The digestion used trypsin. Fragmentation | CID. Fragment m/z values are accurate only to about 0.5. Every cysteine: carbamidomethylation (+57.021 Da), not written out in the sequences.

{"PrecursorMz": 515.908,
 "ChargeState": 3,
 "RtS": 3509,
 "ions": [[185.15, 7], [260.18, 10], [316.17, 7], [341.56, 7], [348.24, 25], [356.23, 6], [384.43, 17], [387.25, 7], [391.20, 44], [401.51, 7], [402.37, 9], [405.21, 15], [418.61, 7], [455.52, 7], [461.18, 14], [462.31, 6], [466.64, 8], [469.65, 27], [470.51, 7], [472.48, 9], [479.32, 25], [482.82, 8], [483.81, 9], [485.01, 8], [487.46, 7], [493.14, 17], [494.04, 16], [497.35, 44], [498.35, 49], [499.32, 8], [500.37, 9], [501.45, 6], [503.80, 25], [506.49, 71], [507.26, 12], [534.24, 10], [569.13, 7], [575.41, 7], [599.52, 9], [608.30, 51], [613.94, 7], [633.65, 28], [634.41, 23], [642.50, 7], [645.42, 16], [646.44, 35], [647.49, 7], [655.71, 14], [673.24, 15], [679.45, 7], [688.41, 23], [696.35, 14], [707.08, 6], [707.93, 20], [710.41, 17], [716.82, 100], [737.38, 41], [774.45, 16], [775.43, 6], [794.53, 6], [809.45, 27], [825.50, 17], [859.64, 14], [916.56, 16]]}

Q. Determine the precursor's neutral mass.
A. The calculation (m/z − 1.00728) × 3 returns 1544.702 Da.

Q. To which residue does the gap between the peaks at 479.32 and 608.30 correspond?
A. The observed gap, 128.98, agrees with the residue mass of glutamate (E), 129.04.

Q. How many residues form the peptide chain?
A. The peptide is 12 residues long.

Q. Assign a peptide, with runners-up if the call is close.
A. IGDR(+10)EEVEEMYR(+10), probability 0.99

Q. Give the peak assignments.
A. 716.82 [y11++]; 608.30 [y4]; 737.38 [y5]; 469.65 [b8++]; 809.45 [b7]; 348.24 [y2]; 479.32 [y3]; 688.41 [y10++]; 710.41 [b6]; 405.21 [b7++]; 534.24 [b9++]; 185.15 [y1]; 679.45 [y10-H2O++]

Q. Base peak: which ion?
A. The ion y11++ gives the peak at m/z 716.82; it corresponds to the last 11 residues (GDREEVEEMYR), charge 2+.

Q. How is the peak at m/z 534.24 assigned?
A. What appears at m/z 534.24 is b9++, namely the first 9 residues (IGDREEVEE), charge 2+.